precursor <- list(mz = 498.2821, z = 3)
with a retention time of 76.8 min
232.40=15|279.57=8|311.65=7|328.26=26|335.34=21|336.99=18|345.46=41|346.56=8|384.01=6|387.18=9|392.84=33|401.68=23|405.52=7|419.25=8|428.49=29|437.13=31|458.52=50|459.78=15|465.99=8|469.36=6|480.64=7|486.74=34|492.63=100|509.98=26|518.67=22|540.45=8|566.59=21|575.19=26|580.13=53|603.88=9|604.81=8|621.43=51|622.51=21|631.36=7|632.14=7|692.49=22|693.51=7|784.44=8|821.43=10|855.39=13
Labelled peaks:
y2+: 232.40
y3+: 345.46
y4+: 458.52
y5+: 621.43
y5++: 311.65
y6+: 692.49
y7+: 821.43
b2+: 486.74
b3++: 279.57
b4++: 336.99
b5++: 401.68
b6++: 437.13
b7++: 518.67
b8++: 575.19
b3-NH3+: 540.45
p-H2O+++: 492.63
y5+ iso1: 622.51
y6+ iso1: 693.51
Best hit: QK[+229.1629]ADEAYLIGR
Confidence: confident, 99%
Alternatives: none
Modified residues: a TMT 6/10/11-plex tag on K2
Theoretical neutral mass: 1491.8248 Da
Mass error: -0.2 ppm
Cleavages seen: 8 of 10
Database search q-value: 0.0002
Measured neutral mass: 1491.824 Da

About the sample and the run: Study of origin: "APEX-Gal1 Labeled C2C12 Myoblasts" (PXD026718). Sample: Mus musculus. Sample conditions: strain: C2C12; material: myoblast cells; treatment: APEX-galectin-1 proximity labeling; extract: streptavidin enrichment of biotinylated proteins. The enzyme used for digestion was trypsin. Spectra were acquired by CID fragmentation; the instrument was Orbitrap Fusion. Low-resolution MS/MS; allow 0.5 m/z on fragment masses.